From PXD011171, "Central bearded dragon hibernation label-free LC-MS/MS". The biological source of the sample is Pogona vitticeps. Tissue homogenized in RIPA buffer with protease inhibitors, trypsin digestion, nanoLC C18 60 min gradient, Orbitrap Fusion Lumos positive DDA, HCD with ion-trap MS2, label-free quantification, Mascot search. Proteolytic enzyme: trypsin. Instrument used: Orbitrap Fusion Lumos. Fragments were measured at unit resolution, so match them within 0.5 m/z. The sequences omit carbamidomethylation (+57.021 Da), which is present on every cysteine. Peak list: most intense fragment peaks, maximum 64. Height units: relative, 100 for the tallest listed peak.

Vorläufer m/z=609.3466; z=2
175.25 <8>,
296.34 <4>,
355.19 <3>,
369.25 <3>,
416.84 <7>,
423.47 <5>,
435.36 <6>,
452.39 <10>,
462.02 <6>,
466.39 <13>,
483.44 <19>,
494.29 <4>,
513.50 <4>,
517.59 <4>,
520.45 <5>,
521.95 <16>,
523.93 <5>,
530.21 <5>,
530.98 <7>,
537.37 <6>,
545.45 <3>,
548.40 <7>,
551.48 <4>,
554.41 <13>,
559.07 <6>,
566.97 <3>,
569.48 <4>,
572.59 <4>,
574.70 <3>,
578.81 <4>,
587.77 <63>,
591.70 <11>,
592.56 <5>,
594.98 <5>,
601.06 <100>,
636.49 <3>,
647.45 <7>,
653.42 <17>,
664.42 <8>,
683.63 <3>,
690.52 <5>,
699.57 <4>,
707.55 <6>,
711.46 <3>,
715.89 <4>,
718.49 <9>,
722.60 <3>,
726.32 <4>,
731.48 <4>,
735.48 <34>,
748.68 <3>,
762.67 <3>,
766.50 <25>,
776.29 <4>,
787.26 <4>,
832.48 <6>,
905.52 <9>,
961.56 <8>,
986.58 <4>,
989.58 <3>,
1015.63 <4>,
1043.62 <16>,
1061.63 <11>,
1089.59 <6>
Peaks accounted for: 175.25 -> y1, 369.25 -> y4-17, 435.36 -> b4-17, 452.39 -> b4, 483.44 -> y5, 548.40 -> b5-17, 554.41 -> y6, 647.45 -> b6-17, 653.42 -> y7, 664.42 -> b6, 718.49 -> b7-17, 735.48 -> b7, 766.50 -> y8, 832.48 -> b8, 905.52 -> y9-17, 986.58 -> b10, 1015.63 -> a11, 1043.62 -> b11
Suggested sequence: TGHRIVAPPGGR
Est. probability: 99%
Modified residues: none
Theoretical neutral mass: 1216.6789 Da
Error: -0.2 ppm
Matched intensity: 34%
Bond coverage: 7 of 11
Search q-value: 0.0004
Protein: Dihydropyrimidinase-related protein 1 isoform X1 (CRMP1, A0ABM5GHC8)
Location: 668-679
Taxon: Pogona vitticeps
Neutral mass: 1216.679 Da
Order taken from the database: T1-R4, P9-G10